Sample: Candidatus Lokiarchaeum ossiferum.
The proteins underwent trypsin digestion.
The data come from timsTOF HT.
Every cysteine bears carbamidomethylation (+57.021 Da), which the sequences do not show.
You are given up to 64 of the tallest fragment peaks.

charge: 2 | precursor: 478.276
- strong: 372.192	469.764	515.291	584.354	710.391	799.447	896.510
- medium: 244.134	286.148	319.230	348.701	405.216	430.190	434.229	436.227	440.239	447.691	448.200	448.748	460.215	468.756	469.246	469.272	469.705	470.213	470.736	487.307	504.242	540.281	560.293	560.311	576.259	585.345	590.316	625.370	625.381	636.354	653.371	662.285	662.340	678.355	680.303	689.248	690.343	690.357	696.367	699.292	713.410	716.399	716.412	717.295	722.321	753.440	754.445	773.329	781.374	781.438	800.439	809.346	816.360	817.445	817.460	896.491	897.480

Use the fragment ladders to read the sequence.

The precursor at m/z 478.276, charge 2+, has a neutral mass of 954.537 Da.

y ions, from the C-terminus, starting at water plus a proton (19.018):
y? 487.307: +468.289 = a gap, not read here
y? 584.354: +97.047 = P
y? 799.447: +215.093 = a gap (could be N + T, or Q + S, in either order)
What is left from the last y ion to MH+: 156.10 = R

b ladder from the N-terminus, baseline proton = 1.007:
b? 372.192: +371.185 = a gap, not read here
b? 469.246: +97.054 = P
b? 540.281: +71.035 = A
b? 653.371: +113.090 = L/I
b? 710.391: +57.020 = G
b? 781.438: +71.047 = A
Difference between MH+ less water and the last b ion: 156.10 = R

These singly charged ions give only part of the sequence: R<gap 215.093>PALGAR. Mass does not tell L from I, so L stands for either.

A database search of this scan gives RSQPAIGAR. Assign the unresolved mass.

215.093 Da is SQ, whose residues add up to 215.091.
Total: 954.536 Da calculated, 954.537 Da from the precursor.

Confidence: 0.99
Identified fragments: {"286.148": "y3-NH3", "372.192": "b3", "469.246": "b4", "469.272": "p-H2O++", "469.764": "p-NH3++", "487.307": "y5", "540.281": "b5", "584.354": "y6", "625.381": "a6", "636.354": "b6-NH3", "653.371": "b6", "710.391": "b7", "753.440": "a8", "781.438": "b8", "799.447": "y8"}